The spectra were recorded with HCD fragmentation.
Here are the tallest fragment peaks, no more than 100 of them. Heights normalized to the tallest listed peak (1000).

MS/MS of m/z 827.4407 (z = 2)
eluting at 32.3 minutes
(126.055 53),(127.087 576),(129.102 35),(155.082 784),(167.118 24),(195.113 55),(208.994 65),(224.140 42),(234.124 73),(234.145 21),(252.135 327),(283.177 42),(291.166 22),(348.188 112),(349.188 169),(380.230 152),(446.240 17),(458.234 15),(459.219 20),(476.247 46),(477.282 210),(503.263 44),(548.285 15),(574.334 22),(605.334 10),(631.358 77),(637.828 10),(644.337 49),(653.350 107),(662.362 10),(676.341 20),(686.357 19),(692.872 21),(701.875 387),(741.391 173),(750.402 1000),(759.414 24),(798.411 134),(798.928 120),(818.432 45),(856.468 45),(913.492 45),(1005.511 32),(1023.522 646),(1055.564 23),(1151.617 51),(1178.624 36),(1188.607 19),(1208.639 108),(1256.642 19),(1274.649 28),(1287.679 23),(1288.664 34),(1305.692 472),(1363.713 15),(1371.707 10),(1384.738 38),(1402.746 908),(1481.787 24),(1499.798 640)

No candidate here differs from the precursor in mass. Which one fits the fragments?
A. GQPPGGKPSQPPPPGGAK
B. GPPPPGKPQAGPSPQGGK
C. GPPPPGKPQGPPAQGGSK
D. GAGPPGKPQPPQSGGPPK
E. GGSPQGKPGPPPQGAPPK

Pick C, GPPPPGKPQGPPAQGGSK. Matches among the b and y ions: 1 for A, 18 for B, 27 for C, 3 for D and 1 for E.

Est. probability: 99%
Peak assignments:
127.087	a2
129.102	y1-H2O
155.082	b2
167.118	internal PP-CO
195.113	internal PP
224.140	a3
234.124	b3-H2O
234.145	y2
252.135	b3
283.177	internal PGK
291.166	y3
348.188	y4
349.188	b4
380.230	internal PPGK
446.240	b5
458.234	y5-H2O
459.219	y5-NH3
476.247	y5
477.282	internal PPPGK
503.263	b6
548.285	internal PQGPPA
574.334	internal PPPPGK
631.358	b7
644.337	y7
653.350	y14²⁺
692.872	y15-H2O²⁺
701.875	y15²⁺
741.391	y8
750.402	y16²⁺
798.411	y9
798.928	y17²⁺
818.432	parent-H2O²⁺
856.468	b9
913.492	b10
1005.511	y11-H2O
1023.522	y11
1151.617	y12
1178.624	b13
1208.639	y13
1287.679	y14-H2O
1305.692	y14
1363.713	b15
1384.738	y15-H2O
1402.746	y15
1481.787	y16-H2O
1499.798	y16